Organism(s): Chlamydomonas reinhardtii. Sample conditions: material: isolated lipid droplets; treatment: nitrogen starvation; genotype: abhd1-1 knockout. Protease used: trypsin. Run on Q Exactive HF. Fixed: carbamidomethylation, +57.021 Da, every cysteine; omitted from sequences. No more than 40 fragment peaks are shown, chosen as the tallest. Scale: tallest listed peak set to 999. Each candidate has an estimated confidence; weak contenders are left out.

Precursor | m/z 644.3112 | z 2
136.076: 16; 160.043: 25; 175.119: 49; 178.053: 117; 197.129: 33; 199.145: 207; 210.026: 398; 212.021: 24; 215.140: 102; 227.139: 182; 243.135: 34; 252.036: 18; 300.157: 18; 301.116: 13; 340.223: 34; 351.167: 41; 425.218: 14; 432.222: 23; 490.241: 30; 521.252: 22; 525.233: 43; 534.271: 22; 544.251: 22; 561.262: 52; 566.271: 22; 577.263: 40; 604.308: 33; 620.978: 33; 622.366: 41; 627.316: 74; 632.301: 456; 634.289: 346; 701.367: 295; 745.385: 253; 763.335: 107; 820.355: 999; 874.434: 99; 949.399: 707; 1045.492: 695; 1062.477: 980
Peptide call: EIGNELAEQER 99%
Modified residues: none
Precursor error: -1.9 ppm
Protein match: Syntaxin 6 (CHLRE_06g290100v5, Q8S4W5)
Protein's organism: Chlamydomonas reinhardtii
Precursor neutral mass: 1286.608 Da
Residues whose order the peaks leave open: E1-I2, Q9-E10
Fragment ions:
| m/z | ion |
|---|---|
| 175.119 | y1 |
| 432.222 | y3 |
| 561.262 | y4 |
| 632.301 | y5 |
| 745.385 | y6 |
| 874.434 | y7 |
| 1045.492 | y9 |
| 243.135 | b2 |
| 300.157 | b3 |
| 525.233 | b5-H2O |
| 215.140 | a2 |
| 301.116 | int(GNE) |